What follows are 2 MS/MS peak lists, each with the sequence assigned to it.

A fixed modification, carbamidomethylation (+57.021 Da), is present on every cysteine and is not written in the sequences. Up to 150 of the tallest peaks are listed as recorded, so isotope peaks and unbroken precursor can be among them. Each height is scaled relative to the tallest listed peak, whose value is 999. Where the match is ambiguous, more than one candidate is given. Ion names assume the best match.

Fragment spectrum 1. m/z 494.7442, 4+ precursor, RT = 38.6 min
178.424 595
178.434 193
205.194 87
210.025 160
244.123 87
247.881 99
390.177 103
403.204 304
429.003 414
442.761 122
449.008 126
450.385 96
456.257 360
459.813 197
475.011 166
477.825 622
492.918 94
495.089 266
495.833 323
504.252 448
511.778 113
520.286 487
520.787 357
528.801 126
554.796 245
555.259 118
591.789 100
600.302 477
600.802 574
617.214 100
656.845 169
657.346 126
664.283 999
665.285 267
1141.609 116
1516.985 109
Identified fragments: 403.204 is y4, 504.252 is y5 +T, 664.283 is y6 +C, 456.257 is b8^2, 520.286 is b9^2 +Q, 600.302 is b10^2 +C, 656.845 is b11^2 +I, 511.778 is b9-17^2, 591.789 is b10-17^2, 520.787 is b9^2 13C, 600.802 is b10^2 13C, 657.346 is b11^2 13C, 665.285 is y6 13C
Candidate sequences:
- KDNRGNLLQCICTGNGR [highly likely, 90%]
PTMs: only the fixed ones
Explained intensity: 51%
Protein: Fibronectin (FN1, P02751)
Measured neutral mass: 1974.948 Da

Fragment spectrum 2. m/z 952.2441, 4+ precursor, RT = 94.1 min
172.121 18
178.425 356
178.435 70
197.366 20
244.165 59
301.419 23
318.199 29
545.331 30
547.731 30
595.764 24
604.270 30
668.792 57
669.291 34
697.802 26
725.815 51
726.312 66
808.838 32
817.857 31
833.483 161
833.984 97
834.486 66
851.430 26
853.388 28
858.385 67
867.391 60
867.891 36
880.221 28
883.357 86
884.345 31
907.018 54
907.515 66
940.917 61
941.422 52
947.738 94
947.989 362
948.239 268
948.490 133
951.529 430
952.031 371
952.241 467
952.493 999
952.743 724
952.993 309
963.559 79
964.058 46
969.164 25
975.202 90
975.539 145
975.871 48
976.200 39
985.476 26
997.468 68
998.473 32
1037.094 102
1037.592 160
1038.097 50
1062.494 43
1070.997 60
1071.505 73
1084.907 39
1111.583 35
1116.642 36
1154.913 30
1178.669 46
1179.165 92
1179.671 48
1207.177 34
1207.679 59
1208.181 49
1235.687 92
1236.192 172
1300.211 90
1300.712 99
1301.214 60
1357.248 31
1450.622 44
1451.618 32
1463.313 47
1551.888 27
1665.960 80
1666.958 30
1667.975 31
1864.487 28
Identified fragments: 244.165 is y2 +PK, 545.331 is y5 +SLT, 1116.642 is y10, 1665.960 is y15, 833.483 is y15^2, 907.018 is y16^2 +F, 963.559 is y17^2 +I, 1037.094 is y18^2 +F, 1178.669 is y21^2 +PSV, 1207.177 is y22^2 +G, 1235.687 is y23^2 +G, 1300.211 is y24^2 +E, 975.202 is y27^3 +PNL, 883.357 is b7, 547.731 is b9^2 +PN, 604.270 is b10^2 +L, 668.792 is b11^2 +E, 1450.622 is b13 +GG, 725.815 is b13^2, 817.857 is b15^2 +PS, 867.391 is b16^2 +V, 940.917 is b17^2 +F, 997.468 is b18^2 +I, 1070.997 is b19^2 +F, 1551.888 is y14-17, 595.764 is b10-17^2, 858.385 is b16-18^2, 1062.494 is b19-17^2, 947.738 is p-18^4, 947.989 is p-17^4, 952.241 is p^4, 669.291 is b11^2 13C, 726.312 is b13^2 13C, 833.984 is y15^2 13C, 834.486 is y15^2 13C2, 867.891 is b16^2 13C, 907.515 is y16^2 13C, 941.422 is b17^2 13C, 948.239 is p-17^4 13C, 948.490 is p-17^4 13C2, 952.493 is p^4 13C, 952.743 is p^4 13C2, 952.993 is p^4 13C3, 964.058 is y17^2 13C, 975.539 is y27^3 13C, 975.871 is y27^3 13C2, 976.200 is y27^3 13C3, 1037.592 is y18^2 13C, 1038.097 is y18^2 13C2, 1071.505 is b19^2 13C, 1179.165 is y21^2 13C, 1179.671 is y21^2 13C2, 1207.679 is y22^2 13C, 1208.181 is y22^2 13C2, 1236.192 is y23^2 13C, 1300.712 is y24^2 13C, 1301.214 is y24^2 13C2, 1451.618 is b13 13C, 1666.958 is y15 13C, 1667.975 is y15 13C2
Candidate sequences:
- ECHKCPAPNLEGGPSVFIFPPNIKDVLMISLTPK [highly likely, 90%]
PTMs: only the fixed ones
Explained intensity: 79%
Measured neutral mass: 3804.947 Da

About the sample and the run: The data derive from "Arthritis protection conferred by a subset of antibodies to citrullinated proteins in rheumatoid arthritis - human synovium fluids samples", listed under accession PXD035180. In terms of species, the sample is from Homo sapiens. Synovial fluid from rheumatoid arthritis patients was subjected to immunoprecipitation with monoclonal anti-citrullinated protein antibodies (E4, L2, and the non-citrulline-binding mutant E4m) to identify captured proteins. Digest: trypsin. Fragment spectra were generated by HCD and measured on Orbitrap Fusion Lumos.